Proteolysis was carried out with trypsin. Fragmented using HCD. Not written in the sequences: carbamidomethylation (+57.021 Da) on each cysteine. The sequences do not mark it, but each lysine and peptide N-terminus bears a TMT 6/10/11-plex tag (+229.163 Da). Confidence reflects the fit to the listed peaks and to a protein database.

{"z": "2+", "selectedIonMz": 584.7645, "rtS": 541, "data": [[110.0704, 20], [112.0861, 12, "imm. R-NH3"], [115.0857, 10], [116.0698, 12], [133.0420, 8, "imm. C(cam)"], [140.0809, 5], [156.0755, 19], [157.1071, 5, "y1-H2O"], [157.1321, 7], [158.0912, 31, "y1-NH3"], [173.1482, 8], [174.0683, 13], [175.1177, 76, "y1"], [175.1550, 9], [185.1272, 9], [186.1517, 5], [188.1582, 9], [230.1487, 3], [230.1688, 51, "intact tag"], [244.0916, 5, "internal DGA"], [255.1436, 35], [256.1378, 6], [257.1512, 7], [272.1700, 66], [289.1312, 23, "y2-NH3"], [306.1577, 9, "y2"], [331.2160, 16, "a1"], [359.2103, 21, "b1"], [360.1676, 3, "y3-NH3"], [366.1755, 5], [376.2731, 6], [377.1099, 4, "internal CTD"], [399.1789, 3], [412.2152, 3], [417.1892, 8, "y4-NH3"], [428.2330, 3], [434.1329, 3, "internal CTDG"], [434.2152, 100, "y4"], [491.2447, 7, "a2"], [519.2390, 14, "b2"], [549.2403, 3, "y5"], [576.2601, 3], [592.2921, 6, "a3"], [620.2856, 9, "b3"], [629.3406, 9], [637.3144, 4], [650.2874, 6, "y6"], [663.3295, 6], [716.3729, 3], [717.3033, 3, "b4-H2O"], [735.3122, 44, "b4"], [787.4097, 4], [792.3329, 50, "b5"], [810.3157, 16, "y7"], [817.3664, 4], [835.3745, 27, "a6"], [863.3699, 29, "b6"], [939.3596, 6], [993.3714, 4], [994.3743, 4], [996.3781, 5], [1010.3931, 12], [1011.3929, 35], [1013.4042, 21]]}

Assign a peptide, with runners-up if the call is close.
{"ECTDGAMR": 0.99}

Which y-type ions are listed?
y1, y2, y4, y5, y6 and y7.